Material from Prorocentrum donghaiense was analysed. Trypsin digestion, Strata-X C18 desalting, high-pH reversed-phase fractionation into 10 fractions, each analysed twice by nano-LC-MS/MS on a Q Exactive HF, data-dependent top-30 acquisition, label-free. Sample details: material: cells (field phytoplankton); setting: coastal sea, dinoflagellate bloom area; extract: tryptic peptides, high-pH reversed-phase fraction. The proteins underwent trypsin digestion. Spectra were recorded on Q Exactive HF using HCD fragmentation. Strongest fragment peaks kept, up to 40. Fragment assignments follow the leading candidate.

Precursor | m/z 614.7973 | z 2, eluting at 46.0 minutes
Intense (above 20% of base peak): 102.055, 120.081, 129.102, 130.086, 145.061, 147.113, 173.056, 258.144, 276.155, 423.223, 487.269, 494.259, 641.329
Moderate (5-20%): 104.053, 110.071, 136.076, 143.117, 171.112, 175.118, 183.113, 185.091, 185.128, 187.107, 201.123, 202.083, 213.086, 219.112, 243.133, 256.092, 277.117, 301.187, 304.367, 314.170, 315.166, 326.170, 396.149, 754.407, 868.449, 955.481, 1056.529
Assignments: 147.113 [y1]; 276.155 [y2]; 423.223 [y3]; 494.259 [y4]; 641.329 [y5]; 754.407 [y6]; 868.449 [y7]; 955.481 [y8]; 1056.529 [y9]; 173.056 [b1]; 129.102 [y1-H2O]; 130.086 [y1-NH3]; 258.144 [y2-H2O]; 256.092 [b2-H2O]; 145.061 [a1]; 202.083 [internal SN]; 219.112 [internal FA]; 277.117 [internal FE]; 315.166 [internal SNL]; 102.055 [imm(E)]; 120.081 [imm(F)]
Shortlist:
1. (carb)-ETSNLFAFEK (prob. 90%)
Modified residues: carbamylation on the N-terminus | Explained intensity: 72% | Bond coverage: 9 of 9 | Measured neutral mass: 1227.580 Da | Stretches of unproven order: none